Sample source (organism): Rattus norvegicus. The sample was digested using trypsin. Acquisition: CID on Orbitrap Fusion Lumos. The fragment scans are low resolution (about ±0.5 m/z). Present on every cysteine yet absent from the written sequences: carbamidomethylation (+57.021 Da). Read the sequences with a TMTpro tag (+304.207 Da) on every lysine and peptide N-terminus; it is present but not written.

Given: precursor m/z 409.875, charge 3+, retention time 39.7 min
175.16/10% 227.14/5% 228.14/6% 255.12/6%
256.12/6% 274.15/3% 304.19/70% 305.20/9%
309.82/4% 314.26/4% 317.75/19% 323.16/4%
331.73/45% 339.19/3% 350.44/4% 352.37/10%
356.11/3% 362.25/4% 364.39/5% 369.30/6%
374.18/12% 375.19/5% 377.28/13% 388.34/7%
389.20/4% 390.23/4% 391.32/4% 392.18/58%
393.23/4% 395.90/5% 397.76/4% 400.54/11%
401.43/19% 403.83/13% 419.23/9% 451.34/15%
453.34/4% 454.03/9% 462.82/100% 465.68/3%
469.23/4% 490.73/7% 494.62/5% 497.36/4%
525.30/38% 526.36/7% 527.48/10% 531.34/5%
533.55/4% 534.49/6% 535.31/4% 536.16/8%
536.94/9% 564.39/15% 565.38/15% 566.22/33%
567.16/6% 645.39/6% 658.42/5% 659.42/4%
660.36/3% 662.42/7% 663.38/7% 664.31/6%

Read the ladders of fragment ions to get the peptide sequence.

The precursor appears at m/z 409.875 with charge 3+; its neutral mass is 1226.603 Da.

y ions: C-terminus first, starting mass water plus a proton (19.018):
y1 175.16: +156.14 = R
y2 304.19: +129.03 = E
y3 419.23: +115.04 = D
y4 566.22: +146.99 = F
Between the last y ion and the whole peptide (MH+): 661.39 = an unresolved gap

b ions, from the N-terminus, starting at a proton (1.007):
b1 362.25: +361.24 = G with the terminal +304.21
b2 525.30: +163.05 = Y
b3 662.42: +137.12 = H

The match is the peptide GYHFDER. Its calculated mass is 1226.600 Da.

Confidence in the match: high, 95%
Annotation:
175.16 → y1
304.19 → y2
331.73 → b3(2+)
352.37 → y5(2+)
362.25 → b1
419.23 → y3
462.82 → b5(2+)
497.36 → a2
525.30 → b2
526.36 → b2 13C
527.48 → b6(2+)
566.22 → y4
567.16 → y4 13C
662.42 → b3